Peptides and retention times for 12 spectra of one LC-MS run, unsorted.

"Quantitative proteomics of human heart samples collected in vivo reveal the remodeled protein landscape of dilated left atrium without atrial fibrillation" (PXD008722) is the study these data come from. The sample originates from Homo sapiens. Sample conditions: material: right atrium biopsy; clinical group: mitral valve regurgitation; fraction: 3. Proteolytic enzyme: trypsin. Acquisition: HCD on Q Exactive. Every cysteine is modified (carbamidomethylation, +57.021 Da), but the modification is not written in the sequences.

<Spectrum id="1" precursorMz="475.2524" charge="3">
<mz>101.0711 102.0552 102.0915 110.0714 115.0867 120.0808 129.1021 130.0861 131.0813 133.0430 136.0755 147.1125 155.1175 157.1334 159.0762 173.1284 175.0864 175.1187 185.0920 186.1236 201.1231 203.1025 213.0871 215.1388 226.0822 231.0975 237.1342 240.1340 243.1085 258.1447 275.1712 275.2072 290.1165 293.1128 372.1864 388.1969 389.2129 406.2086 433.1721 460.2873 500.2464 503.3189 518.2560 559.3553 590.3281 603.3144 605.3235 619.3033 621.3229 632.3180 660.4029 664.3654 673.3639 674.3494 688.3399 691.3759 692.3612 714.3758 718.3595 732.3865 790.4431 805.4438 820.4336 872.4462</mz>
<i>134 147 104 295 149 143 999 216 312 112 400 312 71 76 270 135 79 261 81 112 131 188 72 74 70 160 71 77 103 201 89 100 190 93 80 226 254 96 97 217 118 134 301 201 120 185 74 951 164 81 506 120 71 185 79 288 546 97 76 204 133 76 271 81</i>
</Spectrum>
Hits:
- KLYESALTENQK (99%)
Marked peaks: 147.11 = y1, 275.17 = y2, 389.21 = y3, 518.26 = y4, 619.30 = y5, 732.39 = y6, 621.32 = b5, 692.36 = b6, 805.44 = b7, 129.10 = y1-H2O, 130.09 = y1-NH3, 258.14 = y2-NH3, 372.19 = y3-NH3, 500.25 = y4-H2O, 714.38 = y6-H2O, 872.45 = y8-H2O, 603.31 = b5-H2O, 674.35 = b6-H2O, 664.37 = a6, 101.07 = Imm-Q, 102.06 = Imm-E, 136.08 = Imm-Y
RT: 19.9 min

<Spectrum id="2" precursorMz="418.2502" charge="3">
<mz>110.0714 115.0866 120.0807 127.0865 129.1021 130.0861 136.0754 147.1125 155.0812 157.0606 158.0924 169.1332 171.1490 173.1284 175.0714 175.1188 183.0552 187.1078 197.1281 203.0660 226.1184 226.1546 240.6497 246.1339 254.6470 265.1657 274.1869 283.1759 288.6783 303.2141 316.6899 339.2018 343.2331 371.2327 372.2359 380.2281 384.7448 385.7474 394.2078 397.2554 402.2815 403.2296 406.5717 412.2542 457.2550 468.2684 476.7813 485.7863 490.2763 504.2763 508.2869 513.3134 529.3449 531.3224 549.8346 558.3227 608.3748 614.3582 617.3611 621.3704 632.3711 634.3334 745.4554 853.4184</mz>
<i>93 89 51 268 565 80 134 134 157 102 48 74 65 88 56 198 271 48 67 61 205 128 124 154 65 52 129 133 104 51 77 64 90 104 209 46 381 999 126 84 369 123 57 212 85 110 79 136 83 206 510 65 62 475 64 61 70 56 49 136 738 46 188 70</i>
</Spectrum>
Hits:
- GPKPQLTEVRK (99%)
Marked peaks: 147.11 = y1, 303.21 = y2, 402.28 = y3, 531.32 = y4, 632.37 = y5, 316.69 = y5²⁺, 745.46 = y6, 485.79 = y8²⁺, 549.83 = y9²⁺, 155.08 = b2, 283.18 = b3, 380.23 = b4, 508.29 = b5, 254.65 = b5²⁺, 621.37 = b6, 129.10 = y1-H2O, 130.09 = y1-NH3, 513.31 = y4-H2O, 614.36 = y5-H2O, 476.78 = y8-H2O²⁺, 265.17 = b3-H2O, 490.28 = b5-H2O, 246.13 = b5-NH3²⁺, 127.09 = a2, 226.12 = int(PQ), 226.15 = int(PK), 339.20 = int(PQL)
RT: 10.6 min

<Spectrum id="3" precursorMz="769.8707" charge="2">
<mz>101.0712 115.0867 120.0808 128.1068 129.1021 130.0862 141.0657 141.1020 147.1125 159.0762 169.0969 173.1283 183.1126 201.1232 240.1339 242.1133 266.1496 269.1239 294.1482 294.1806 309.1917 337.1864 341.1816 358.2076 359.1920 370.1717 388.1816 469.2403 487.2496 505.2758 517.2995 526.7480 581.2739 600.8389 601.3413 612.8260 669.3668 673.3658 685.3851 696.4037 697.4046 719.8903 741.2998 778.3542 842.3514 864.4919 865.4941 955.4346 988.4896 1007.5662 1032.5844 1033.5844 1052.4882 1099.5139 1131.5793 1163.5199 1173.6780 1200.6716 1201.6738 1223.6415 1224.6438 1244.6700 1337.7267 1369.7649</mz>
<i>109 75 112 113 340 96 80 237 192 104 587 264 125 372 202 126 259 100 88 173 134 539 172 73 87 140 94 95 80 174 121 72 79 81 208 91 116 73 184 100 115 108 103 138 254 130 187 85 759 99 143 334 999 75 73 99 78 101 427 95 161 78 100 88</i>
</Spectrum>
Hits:
- VTGTQPITCTWM[Oxidation]K (99%)
Marked peaks: 147.11 = y1, 294.15 = y2, 581.27 = y4, 741.30 = y5, 842.35 = y6, 955.43 = y7, 1052.49 = y8, 526.75 = y8²⁺, 201.12 = b2, 359.19 = b4, 487.25 = b5, 129.10 = y1-H2O, 130.09 = y1-NH3, 778.35 = y6-CH4SO, 988.49 = y8-CH4SO, 1163.52 = y9-NH3, 183.11 = b2-H2O, 240.13 = b3-H2O, 341.18 = b4-H2O, 469.24 = b5-H2O, 173.13 = a2, 388.18 = int(TGTQ), 101.07 = Imm-Q
RT: 30.5 min

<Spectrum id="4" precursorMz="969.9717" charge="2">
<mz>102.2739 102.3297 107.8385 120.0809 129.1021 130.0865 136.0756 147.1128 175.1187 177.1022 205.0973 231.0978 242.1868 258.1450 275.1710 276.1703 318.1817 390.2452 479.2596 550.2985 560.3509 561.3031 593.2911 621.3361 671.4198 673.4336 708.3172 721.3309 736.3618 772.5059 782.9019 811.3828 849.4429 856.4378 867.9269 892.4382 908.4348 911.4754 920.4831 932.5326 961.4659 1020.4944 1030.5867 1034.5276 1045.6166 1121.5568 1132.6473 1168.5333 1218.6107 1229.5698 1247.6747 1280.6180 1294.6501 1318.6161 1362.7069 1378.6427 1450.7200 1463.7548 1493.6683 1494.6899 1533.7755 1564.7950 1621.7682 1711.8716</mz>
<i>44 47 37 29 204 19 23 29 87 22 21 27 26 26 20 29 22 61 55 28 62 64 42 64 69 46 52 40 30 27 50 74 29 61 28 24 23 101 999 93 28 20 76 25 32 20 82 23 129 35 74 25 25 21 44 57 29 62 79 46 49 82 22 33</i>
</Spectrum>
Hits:
- GFIKDCPSGQLDAAGFQK (99%)
Marked peaks: 147.11 = y1, 275.17 = y2, 479.26 = y4, 550.30 = y5, 621.34 = y6, 736.36 = y7, 849.44 = y8, 1034.53 = y10, 1121.56 = y11, 1218.61 = y12, 1378.64 = y13, 1493.67 = y14, 1621.77 = y15, 811.38 = y15²⁺, 867.93 = y16²⁺, 205.10 = b2, 318.18 = b3, 561.30 = b5, 721.33 = b6, 1318.62 = b12, 129.10 = y1-H2O, 130.09 = y1-NH3, 258.15 = y2-NH3, 593.29 = b11-H2O²⁺, 177.10 = a2, 961.47 = precursor-NH3²⁺, 120.08 = Imm-F
RT: 37.9 min

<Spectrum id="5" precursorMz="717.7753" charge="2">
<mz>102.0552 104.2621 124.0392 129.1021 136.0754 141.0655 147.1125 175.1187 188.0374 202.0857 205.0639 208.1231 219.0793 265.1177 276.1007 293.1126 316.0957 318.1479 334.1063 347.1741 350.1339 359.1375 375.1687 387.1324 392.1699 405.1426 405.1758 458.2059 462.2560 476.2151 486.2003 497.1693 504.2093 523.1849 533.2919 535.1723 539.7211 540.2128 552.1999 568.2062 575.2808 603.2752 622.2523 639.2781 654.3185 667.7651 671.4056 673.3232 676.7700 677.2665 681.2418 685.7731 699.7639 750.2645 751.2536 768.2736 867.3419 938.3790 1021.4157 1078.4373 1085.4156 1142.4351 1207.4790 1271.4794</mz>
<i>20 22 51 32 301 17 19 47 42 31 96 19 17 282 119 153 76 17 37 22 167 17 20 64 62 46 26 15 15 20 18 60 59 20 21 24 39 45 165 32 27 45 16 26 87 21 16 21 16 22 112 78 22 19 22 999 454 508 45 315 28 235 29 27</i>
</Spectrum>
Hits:
- YEGM[Oxidation]AVSECGCR (99%)
Marked peaks: 175.12 = y1, 392.17 = y3, 552.20 = y4, 681.24 = y5, 768.27 = y6, 867.34 = y7, 938.38 = y8, 1085.42 = y9, 1142.44 = y10, 1271.48 = y11, 293.11 = b2, 350.13 = b3, 497.17 = b4, 568.21 = b5, 535.17 = y4-NH3, 750.26 = y6-H2O, 751.25 = y6-NH3, 1021.42 = y9-CH4SO, 1078.44 = y10-CH4SO, 1207.48 = y11-CH4SO, 504.21 = b5-CH4SO, 603.28 = b6-CH4SO, 265.12 = a2, 540.21 = a5, 685.77 = precursor-CH4SO²⁺, 205.06 = int(GM[Oxidation]), 219.08 = int(M[Oxidation]A), 276.10 = int(GM[Oxidation]A), 316.10 = int(EGM[Oxidation]-H2O), 318.15 = int(M[Oxidation]AV), 334.11 = int(EGM[Oxidation]), 375.17 = int(GM[Oxidation]AV), 405.14 = int(EGM[Oxidation]A), 102.06 = Imm-E, 136.08 = Imm-Y
RT: 14.6 min

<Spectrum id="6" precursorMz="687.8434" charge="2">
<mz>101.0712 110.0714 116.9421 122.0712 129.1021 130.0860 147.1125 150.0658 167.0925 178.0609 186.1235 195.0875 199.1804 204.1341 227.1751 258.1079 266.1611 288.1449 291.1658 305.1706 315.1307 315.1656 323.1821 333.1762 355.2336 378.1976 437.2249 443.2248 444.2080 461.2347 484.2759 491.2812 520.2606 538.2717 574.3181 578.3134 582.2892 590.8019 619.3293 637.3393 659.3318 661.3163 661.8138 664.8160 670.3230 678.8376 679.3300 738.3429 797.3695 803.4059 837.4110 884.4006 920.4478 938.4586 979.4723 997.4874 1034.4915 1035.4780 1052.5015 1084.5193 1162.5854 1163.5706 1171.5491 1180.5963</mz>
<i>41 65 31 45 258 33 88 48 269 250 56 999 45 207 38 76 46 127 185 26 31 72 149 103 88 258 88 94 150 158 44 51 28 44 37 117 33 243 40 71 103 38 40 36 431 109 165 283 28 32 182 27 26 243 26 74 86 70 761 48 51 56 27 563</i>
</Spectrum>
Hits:
- GHKNTVCSLSSGK (99%)
Marked peaks: 147.11 = y1, 204.13 = y2, 291.17 = y3, 378.20 = y4, 491.28 = y5, 578.31 = y6, 738.34 = y7, 837.41 = y8, 938.46 = y9, 1052.50 = y10, 1180.60 = y11, 590.80 = y11²⁺, 659.33 = y12²⁺, 195.09 = b2, 323.18 = b3, 437.22 = b4, 538.27 = b5, 637.34 = b6, 797.37 = b7, 884.40 = b8, 997.49 = b9, 1084.52 = b10, 1171.55 = b11, 129.10 = y1-H2O, 130.09 = y1-NH3, 186.12 = y2-H2O, 920.45 = y9-H2O, 1034.49 = y10-H2O, 1035.48 = y10-NH3, 1162.59 = y11-H2O, 1163.57 = y11-NH3, 582.29 = y11-NH3²⁺, 305.17 = b3-H2O, 520.26 = b5-H2O, 619.33 = b6-H2O, 979.47 = b9-H2O, 167.09 = a2, 678.84 = precursor-H2O²⁺, 679.33 = precursor-NH3²⁺, 266.16 = int(HK), 315.17 = int(NTV), 110.07 = Imm-H
RT: 7.3 min

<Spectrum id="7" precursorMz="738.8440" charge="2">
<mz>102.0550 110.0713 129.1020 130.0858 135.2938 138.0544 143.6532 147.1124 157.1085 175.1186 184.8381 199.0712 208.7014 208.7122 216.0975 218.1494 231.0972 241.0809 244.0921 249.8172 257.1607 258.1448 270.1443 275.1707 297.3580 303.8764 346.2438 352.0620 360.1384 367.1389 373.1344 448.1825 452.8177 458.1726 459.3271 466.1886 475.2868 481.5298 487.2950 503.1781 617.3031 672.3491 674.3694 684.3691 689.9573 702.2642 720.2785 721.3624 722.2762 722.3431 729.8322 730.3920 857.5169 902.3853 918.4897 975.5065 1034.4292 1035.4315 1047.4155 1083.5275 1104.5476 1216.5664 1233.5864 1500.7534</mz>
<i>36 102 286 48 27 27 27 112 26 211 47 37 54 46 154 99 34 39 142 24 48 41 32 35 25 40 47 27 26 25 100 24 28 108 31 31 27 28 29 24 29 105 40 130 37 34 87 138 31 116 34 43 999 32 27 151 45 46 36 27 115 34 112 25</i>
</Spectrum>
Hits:
- NEEEGNSEEIKAK (99%)
Marked peaks: 147.11 = y1, 218.15 = y2, 346.24 = y3, 459.33 = y4, 918.49 = y8, 975.51 = y9, 1104.55 = y10, 1233.59 = y11, 617.30 = y11²⁺, 244.09 = b2, 373.13 = b3, 129.10 = y1-H2O, 130.09 = y1-NH3, 1216.57 = y11-NH3, 216.10 = a2, 729.83 = precursor-H2O²⁺, 102.06 = Imm-E
RT: 9.4 min

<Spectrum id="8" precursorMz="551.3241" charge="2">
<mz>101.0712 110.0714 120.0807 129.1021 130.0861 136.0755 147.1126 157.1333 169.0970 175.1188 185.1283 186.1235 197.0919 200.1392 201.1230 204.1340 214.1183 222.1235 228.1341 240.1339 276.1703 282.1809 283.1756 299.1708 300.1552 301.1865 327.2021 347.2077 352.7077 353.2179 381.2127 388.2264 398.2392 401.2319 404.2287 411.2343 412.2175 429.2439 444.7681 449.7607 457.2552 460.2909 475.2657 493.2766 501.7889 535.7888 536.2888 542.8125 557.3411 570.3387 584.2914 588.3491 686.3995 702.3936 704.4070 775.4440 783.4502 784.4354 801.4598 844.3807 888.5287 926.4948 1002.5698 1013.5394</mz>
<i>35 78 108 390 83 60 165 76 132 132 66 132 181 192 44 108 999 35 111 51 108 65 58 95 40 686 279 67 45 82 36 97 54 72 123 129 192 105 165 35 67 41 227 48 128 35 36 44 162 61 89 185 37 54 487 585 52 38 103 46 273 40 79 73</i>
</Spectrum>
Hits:
- VNLAFKQPGK (99%)
Marked peaks: 147.11 = y1, 204.13 = y2, 301.19 = y3, 429.24 = y4, 557.34 = y5, 704.41 = y6, 352.71 = y6²⁺, 775.44 = y7, 388.23 = y7²⁺, 888.53 = y8, 444.77 = y8²⁺, 1002.57 = y9, 501.79 = y9²⁺, 214.12 = b2, 327.20 = b3, 398.24 = b4, 801.46 = b7, 401.23 = b7²⁺, 449.76 = b8²⁺, 129.10 = y1-H2O, 130.09 = y1-NH3, 283.18 = y3-H2O, 411.23 = y4-H2O, 412.22 = y4-NH3, 493.28 = y9-NH3²⁺, 197.09 = b2-NH3, 381.21 = b4-NH3, 783.45 = b7-H2O, 784.44 = b7-NH3, 186.12 = a2, 542.81 = precursor-NH3²⁺, 157.13 = int(LA-CO), 185.13 = int(LA), 200.14 = int(NL-CO), 228.13 = int(NL), 276.17 = int(FK), 299.17 = int(NLA), 347.21 = int(AFK), 404.23 = int(FKQ), 460.29 = int(LAFK), 475.27 = int(AFKQ), 101.07 = Imm-Q, 120.08 = Imm-F
RT: 22.9 min

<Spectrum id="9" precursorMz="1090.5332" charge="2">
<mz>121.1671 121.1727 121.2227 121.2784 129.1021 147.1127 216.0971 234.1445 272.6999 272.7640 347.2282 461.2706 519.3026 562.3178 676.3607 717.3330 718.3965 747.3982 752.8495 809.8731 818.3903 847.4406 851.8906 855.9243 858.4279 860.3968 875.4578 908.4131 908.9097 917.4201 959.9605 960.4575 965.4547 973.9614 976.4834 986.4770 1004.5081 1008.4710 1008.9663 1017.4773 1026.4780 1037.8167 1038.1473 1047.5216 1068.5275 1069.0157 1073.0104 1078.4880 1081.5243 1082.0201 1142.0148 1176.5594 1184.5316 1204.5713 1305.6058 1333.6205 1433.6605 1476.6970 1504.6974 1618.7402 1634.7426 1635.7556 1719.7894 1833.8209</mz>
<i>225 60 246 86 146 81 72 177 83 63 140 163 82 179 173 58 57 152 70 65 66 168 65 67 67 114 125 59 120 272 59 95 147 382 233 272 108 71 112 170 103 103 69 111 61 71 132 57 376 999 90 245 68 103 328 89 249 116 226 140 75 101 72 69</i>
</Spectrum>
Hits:
- AYKRQAEEAEEQANTNLSK (99%)
Marked peaks: 147.11 = y1, 234.14 = y2, 347.23 = y3, 461.27 = y4, 562.32 = y5, 676.36 = y6, 747.40 = y7, 875.46 = y8, 1204.57 = y11, 1333.62 = y12, 519.30 = b4, 718.40 = b6, 847.44 = b7, 976.48 = b8, 1047.52 = b9, 1176.56 = b10, 1305.61 = b11, 1433.66 = b12, 717.33 = b12²⁺, 1504.70 = b13, 752.85 = b13²⁺, 1618.74 = b14, 809.87 = b14²⁺, 1719.79 = b15, 860.40 = b15²⁺, 1833.82 = b16, 917.42 = b16²⁺, 973.96 = b17²⁺, 1017.48 = b18²⁺, 129.10 = y1-H2O, 858.43 = y8-NH3, 851.89 = b15-NH3²⁺, 908.41 = b16-H2O²⁺, 908.91 = b16-NH3²⁺, 965.45 = b17-NH3²⁺, 1008.47 = b18-H2O²⁺, 1008.97 = b18-NH3²⁺, 1476.70 = a13, 1081.52 = precursor-H2O²⁺, 1082.02 = precursor-NH3²⁺, 216.10 = int(NT)
RT: 19.3 min

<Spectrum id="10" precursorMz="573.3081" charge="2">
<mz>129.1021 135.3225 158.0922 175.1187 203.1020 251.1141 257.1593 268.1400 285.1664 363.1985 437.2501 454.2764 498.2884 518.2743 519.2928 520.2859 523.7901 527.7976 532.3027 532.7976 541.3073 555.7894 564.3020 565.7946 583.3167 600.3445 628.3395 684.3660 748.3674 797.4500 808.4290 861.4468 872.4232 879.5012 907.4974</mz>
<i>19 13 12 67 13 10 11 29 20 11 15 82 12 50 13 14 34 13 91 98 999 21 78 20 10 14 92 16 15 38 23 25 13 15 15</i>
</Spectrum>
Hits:
- QRLTEPM[Oxidation]VR (99%)
Marked peaks: 175.12 = y1, 518.27 = y4, 748.37 = y6, 861.45 = y7, 285.17 = b2, 628.34 = b5, 363.20 = b6²⁺, 872.42 = b7, 158.09 = y1-NH3, 257.16 = y2-NH3, 454.28 = y4-CH4SO, 583.32 = y5-CH4SO, 684.37 = y6-CH4SO, 797.45 = y7-CH4SO, 268.14 = b2-NH3, 808.43 = b7-CH4SO, 907.50 = b8-CH4SO, 600.34 = a5, 541.31 = precursor-CH4SO²⁺, 564.30 = precursor-H2O²⁺
RT: 14.8 min

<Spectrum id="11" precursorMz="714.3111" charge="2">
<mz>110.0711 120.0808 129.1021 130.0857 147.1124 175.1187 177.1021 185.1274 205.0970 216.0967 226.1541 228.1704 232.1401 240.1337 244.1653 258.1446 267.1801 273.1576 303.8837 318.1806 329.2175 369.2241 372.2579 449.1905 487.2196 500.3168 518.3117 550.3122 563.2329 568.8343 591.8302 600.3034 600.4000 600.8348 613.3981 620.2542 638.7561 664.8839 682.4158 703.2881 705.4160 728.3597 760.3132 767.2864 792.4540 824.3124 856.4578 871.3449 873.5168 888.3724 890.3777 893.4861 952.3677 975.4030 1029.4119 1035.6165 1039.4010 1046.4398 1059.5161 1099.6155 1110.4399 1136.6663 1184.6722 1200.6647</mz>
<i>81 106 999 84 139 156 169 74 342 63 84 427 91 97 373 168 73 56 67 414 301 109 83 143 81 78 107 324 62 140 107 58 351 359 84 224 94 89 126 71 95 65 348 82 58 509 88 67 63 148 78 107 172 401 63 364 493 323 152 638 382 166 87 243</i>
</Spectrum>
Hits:
- GFIASQGM[Oxidation]GNGCGR (99%)
Marked peaks: 175.12 = y1, 232.14 = y2, 449.19 = y4, 563.23 = y5, 620.25 = y6, 767.29 = y7, 824.31 = y8, 952.37 = y9, 1039.40 = y10, 1110.44 = y11, 205.10 = b2, 318.18 = b3, 703.29 = y7-CH4SO, 760.31 = y8-CH4SO, 888.37 = y9-CH4SO, 975.40 = y10-CH4SO, 1046.44 = y11-CH4SO, 177.10 = a2, 120.08 = Imm-F
Probably co-isolated: VKTPEM[Oxidation]IIQKPK (2+, m/z 714.42): 147.11 = y1, 228.17 = b2, 244.17 = y2, 329.22 = b3, 372.26 = y3, 500.32 = y4, 613.40 = y5, 873.52 = y7, 1099.62 = y9, 1184.67 = b10, 1200.66 = y10
RT: 18.7 min

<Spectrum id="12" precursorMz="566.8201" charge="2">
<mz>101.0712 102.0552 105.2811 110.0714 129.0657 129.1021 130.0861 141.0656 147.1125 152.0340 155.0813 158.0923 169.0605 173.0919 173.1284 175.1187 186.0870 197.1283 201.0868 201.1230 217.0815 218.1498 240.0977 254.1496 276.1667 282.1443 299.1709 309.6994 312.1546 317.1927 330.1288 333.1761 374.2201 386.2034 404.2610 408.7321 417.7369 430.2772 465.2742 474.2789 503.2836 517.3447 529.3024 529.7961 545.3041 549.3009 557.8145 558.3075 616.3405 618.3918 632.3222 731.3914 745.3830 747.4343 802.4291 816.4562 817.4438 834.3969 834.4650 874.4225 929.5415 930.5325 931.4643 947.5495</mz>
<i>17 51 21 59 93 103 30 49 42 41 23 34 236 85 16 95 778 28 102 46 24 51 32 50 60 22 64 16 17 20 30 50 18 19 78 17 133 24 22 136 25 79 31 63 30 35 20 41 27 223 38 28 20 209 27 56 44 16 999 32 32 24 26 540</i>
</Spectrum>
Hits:
- GQISETLKTR (99%)
Marked peaks: 175.12 = y1, 276.17 = y2, 404.26 = y3, 517.34 = y4, 618.39 = y5, 309.70 = y5²⁺, 747.43 = y6, 374.22 = y6²⁺, 834.47 = y7, 417.74 = y7²⁺, 947.55 = y8, 474.28 = y8²⁺, 186.09 = b2, 299.17 = b3, 386.20 = b4, 816.46 = y7-H2O, 817.44 = y7-NH3, 408.73 = y7-H2O²⁺, 929.54 = y8-H2O, 930.53 = y8-NH3, 465.27 = y8-H2O²⁺, 529.30 = y9-H2O²⁺, 529.80 = y9-NH3²⁺, 169.06 = b2-NH3, 282.14 = b3-NH3, 158.09 = a2, 557.81 = precursor-H2O²⁺, 558.31 = precursor-NH3²⁺, 173.13 = int(IS-CO), 201.12 = int(IS), 217.08 = int(SE), 101.07 = Imm-Q, 102.06 = Imm-E
Probably co-isolated: EQEEADIAAR (2+, m/z 566.27): 317.19 = y3, 430.28 = y4, 545.30 = y5, 616.34 = y6, 745.38 = y7, 874.42 = y8
RT: 15.6 min